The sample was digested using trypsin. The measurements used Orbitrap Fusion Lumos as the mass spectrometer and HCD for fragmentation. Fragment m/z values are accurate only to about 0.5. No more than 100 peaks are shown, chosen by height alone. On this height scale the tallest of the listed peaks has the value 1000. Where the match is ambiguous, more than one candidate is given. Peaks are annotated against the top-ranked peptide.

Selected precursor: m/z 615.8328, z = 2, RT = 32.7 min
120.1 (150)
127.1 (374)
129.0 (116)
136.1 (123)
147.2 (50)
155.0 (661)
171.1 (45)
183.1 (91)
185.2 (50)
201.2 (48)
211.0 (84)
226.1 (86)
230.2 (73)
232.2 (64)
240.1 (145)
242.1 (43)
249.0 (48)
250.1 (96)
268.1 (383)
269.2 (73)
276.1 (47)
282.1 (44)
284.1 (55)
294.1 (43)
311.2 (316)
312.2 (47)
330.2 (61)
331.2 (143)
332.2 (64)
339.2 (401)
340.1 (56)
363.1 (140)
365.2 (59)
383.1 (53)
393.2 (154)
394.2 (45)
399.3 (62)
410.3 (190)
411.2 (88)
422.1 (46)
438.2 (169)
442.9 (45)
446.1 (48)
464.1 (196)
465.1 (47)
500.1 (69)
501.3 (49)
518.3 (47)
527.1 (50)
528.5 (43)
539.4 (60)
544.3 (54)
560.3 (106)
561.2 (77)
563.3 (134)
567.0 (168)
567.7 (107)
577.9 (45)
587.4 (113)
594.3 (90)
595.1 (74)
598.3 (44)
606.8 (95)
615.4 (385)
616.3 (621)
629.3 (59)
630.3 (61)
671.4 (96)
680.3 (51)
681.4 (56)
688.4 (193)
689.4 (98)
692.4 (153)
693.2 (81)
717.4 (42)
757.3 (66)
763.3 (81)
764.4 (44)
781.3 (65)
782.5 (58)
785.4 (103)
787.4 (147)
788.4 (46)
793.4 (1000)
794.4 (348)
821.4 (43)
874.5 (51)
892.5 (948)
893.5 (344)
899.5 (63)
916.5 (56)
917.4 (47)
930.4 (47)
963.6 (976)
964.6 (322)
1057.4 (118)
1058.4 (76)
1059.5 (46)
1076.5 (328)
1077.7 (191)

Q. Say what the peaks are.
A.
y1+ +K	147.2
y2+ +E	276.1
y3+ +S	363.1
y4+ +T	464.1
y5+ +V	563.3
y6+ +E	692.4
y7+ +T	793.4
y8+ +V	892.5
y9+ +A	963.6
y10+ +L	1076.5
y11++ +P	587.4
b2+ +GP	155.0
b3+ +L	268.1
b4+ +A	339.2
b5+ +V	438.2
b6+ +T	539.4
y1-H2O+	129.0
y8-H2O+	874.5
b3-H2O+	250.1
a2+	127.1
a3+	240.1
a5+	410.3
prec-H2O++	606.8
y4+ isotope	465.1
y6+ isotope	693.2
y7+ isotope	794.4
y8+ isotope	893.5
y9+ isotope	964.6
y10+ isotope	1077.7

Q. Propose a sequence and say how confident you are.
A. GPLAVTEVTSEK
P(correct): 0.99

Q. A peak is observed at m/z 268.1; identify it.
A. The ion b3+ accounts for m/z 268.1: the first 3 residues (GPL), charge 1+.

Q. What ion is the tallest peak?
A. The signal at m/z 793.4 is annotated y7+: the last 7 residues (TEVTSEK), charge 1+.